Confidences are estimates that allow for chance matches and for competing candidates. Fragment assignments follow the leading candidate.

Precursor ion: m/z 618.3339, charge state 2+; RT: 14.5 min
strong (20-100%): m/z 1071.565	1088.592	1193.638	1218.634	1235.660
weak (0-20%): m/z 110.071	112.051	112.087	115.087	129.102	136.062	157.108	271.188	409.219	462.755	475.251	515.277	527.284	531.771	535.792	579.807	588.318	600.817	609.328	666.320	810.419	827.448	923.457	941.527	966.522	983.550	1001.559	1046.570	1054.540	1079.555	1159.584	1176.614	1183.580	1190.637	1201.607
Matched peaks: immonium R-NH3 112.087 | y3 409.219 | b8-NH3^2+ 527.284 | y8-NH3^2+ 531.771 | b8^2+ 535.792 | parent-H2O^2+ 609.328 | y5 666.320 | b6-NH3 810.419 | b6 827.448 | y7 923.457 | b7-NH3 966.522 | b7 983.550 | y8 1079.555 | parent 1235.660
Possible identities:
1. RRKEQERSF [90%]
Formula: C51H86N20O16 | Theoretical neutral mass: 1234.6531 Da | Mass error: +0.1 ppm | Intensity explained: 38% | Cleavages seen: 6 of 8 | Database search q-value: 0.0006 | From protein: Nuclear pore glycoprotein p62 (NUP62, P37198) | Position in protein: 509-517 | Measured neutral mass: 1234.653 Da | Stretches of unproven order: K3-E4, Q5-E6

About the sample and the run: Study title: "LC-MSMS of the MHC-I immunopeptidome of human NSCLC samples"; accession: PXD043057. Taxonomy: Homo sapiens. Experimental condition: material: lung tumor tissue; clinical group: non-small cell lung carcinoma; extract: MHC class I immunoprecipitation (W6/32), eluted peptides. Proteolytic digestion was not part of the sample preparation. Mass spectrometer used: orbitrap.